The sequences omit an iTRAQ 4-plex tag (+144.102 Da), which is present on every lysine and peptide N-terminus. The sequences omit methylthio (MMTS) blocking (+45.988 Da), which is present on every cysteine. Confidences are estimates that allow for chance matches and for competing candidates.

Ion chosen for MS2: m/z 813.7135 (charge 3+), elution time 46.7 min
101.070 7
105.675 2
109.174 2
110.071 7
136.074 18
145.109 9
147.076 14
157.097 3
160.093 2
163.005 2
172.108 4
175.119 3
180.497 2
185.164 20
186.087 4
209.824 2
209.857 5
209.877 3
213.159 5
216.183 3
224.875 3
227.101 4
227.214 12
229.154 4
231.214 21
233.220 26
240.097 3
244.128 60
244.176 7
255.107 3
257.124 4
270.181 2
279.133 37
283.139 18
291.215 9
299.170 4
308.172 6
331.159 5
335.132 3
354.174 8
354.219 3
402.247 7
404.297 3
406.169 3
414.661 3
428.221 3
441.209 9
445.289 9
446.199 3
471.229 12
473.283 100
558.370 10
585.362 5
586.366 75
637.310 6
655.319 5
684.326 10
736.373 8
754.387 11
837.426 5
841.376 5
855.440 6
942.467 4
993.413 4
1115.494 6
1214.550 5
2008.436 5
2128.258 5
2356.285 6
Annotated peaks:
y1 147.08
y2 244.13
y3 331.16
y7 684.33
b1 308.17
b4 655.32
b5 754.39
b6 855.44
b7 942.47
y2-NH3 227.10
b4-H2O 637.31
b5-H2O 736.37
b6-H2O 837.43
internal GQA 257.12
internal PGQ 283.14
internal PGQA 354.17
internal PGQAS 441.21
internal YPGQ 446.20
immonium Q 101.07
immonium Y 136.07
cleaved tag 145.11
What it could be: {"YYPSVTSSQQGSYYPGQASPQ": "99%"}
Chemical formula: C106[13C]3H155N26[15N]O37
Monoisotopic mass: 2438.1148 Da
Mass error: +1.6 ppm
Bond coverage: 9 of 20
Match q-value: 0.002
Precursor neutral mass: 2438.119 Da
Peptide ends: one end was not made by the enzyme

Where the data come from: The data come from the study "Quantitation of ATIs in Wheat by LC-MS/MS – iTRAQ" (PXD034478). Species listed for the study: Triticum aestivum and Triticum turgidum subsp. durum. Experimental condition: material: wholemeal flour (grain); extract: total extractable protein (50% 1-propanol, Tris-HCl, DTT), tryptic peptides; itraq mix: control cultivar (114, 116) and ATI-silenced line (115, 117). Digestion of the proteins employed trypsin. MS instrument: Q Exactive HF.